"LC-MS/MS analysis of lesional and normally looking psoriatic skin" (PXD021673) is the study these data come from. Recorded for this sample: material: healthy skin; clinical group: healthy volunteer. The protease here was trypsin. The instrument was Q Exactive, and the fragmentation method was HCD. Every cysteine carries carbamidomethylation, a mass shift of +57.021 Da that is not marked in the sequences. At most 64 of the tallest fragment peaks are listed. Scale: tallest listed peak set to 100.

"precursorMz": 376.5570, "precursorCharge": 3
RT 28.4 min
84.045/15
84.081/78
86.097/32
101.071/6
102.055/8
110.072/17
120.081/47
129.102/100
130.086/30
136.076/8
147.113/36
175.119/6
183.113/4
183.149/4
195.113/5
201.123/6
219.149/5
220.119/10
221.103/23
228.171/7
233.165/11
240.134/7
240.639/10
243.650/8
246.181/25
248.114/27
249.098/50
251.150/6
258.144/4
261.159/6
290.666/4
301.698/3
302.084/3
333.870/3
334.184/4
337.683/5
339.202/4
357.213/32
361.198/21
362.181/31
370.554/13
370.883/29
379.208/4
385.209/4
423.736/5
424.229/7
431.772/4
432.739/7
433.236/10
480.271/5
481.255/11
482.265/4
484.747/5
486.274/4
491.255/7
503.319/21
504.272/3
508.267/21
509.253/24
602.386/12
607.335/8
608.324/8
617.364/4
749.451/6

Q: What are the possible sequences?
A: {"QHLFVKEVK": "99%"}

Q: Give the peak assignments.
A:
* 84.045 = immonium E-H2O
* 84.081 = immonium K-NH3
* 86.097 = immonium L/I
* 101.071 = a1
* 102.055 = immonium E
* 110.072 = immonium H
* 120.081 = immonium F
* 129.102 = y1-H2O
* 130.086 = y1-NH3
* 147.113 = y1
* 228.171 = y2-H2O
* 233.165 = int. LF-CO
* 240.134 = int. KE-H2O
* 243.650 = y4-NH3++
* 246.181 = y2
* 248.114 = b2-H2O
* 249.098 = b2-NH3
* 251.150 = int. HL
* 258.144 = int. KE
* 261.159 = int. LF
* 301.698 = y5++
* 333.870 = y8+++
* 357.213 = y3-H2O
* 361.198 = b3-H2O
* 362.181 = b3-NH3
* 370.554 = precursor-H2O+++
* 370.883 = precursor-NH3+++
* 379.208 = b3
* 431.772 = y7++
* 432.739 = b7-H2O++
* 433.236 = b7-NH3++
* 503.319 = y4
* 508.267 = b4-H2O
* 509.253 = b4-NH3
* 602.386 = y5
* 607.335 = b5-H2O
* 608.324 = b5-NH3
* 749.451 = y6